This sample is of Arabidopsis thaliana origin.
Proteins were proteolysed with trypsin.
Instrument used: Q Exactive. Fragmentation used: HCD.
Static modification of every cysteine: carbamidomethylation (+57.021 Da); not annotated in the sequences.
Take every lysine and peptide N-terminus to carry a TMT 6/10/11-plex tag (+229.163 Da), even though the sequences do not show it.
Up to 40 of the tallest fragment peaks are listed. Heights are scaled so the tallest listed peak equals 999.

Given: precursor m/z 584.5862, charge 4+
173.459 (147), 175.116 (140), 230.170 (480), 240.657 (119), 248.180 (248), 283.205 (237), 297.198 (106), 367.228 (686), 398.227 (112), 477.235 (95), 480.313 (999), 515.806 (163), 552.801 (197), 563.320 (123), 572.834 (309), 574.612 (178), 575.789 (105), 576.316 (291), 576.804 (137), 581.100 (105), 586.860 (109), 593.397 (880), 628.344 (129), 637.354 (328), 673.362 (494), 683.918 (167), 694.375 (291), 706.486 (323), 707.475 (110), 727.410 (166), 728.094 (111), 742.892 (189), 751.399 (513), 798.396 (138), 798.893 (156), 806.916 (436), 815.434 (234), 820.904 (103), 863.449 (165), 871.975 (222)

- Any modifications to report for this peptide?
  No.

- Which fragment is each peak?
  480.313 → b2
593.397 → b3
367.228 → b1
751.399 → y11++
673.362 → y6
230.170 → intact tag
806.916 → y12-NH3++
637.354 → y9++
706.486 → b4
572.834 → y8++
576.316 → y5
694.375 → y10++
815.434 → y12++
871.975 → y13++
742.892 → y11-NH3++
863.449 → y13-NH3++
515.806 → y7++
175.116 → y1
628.344 → y9-H2O++
240.657 → b2++
297.198 → b3++
477.235 → y4

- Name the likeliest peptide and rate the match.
    HIILQNNENKPVTNSR - 99%

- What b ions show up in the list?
  b1, b2, b3 and b4.

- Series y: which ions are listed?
  y1, y4, y5, y6, y7, y8, y9, y10, y11, y12 and y13.

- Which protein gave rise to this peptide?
  YTH domain-containing family protein (Q9LNG4), residues 430 to 445; number of other genes with the same peptide: 4.